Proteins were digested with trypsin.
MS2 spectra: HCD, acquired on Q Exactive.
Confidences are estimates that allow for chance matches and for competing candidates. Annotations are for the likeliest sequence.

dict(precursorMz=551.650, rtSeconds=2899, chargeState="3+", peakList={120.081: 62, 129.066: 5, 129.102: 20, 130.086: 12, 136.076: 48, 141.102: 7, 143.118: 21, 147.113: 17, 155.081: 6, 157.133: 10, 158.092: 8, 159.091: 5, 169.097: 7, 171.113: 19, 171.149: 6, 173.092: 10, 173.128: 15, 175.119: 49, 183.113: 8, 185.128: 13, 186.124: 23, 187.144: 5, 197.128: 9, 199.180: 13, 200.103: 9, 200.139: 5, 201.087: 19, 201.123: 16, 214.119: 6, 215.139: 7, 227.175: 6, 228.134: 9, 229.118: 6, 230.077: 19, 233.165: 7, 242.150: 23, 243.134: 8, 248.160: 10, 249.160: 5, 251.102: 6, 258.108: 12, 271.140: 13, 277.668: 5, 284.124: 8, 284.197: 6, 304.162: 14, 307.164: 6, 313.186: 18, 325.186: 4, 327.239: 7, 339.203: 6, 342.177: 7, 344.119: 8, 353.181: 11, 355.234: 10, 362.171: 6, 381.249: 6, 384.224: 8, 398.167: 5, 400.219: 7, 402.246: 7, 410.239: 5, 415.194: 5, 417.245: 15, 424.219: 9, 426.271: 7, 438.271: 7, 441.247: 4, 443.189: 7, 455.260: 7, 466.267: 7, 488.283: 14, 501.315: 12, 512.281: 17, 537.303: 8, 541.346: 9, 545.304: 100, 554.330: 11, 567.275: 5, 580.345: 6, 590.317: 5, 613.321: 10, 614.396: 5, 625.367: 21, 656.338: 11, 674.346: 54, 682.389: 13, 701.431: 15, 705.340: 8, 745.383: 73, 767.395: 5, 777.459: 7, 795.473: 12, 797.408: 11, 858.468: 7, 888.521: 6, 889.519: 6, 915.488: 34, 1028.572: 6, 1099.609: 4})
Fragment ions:
175.12,y1 +R
304.16,y2 +E
417.25,y3 +L
488.28,y4 +A
545.30,y5 +G
674.35,y6 +E
745.38,y7 +A
858.47,y8 +L
915.49,y9 +G
1028.57,y10 +L
1099.61,y11 +A
171.11,b2 +IG
284.20,b3 +I
355.23,b4 +A
426.27,b5 +A
554.33,b6 +Q
625.37,b7 +A
795.47,b9 +LG
158.09,y1-NH3
400.22,y3-NH3
656.34,y6-H2O
537.30,b6-NH3
777.46,b9-H2O
143.12,a2
327.24,a4
242.15,internal GIA
258.11,internal AEG
271.14,internal AAQ
313.19,internal QAL
342.18,internal AAQA
384.22,internal IAAQ
Top hit: IGIAAQALGLAEGALER, 99%
Elemental formula: C72H125N21O23 | Calculated mass: 1651.9257 Da | Intensity explained: 47% | Bonds covered: 15 of 16 | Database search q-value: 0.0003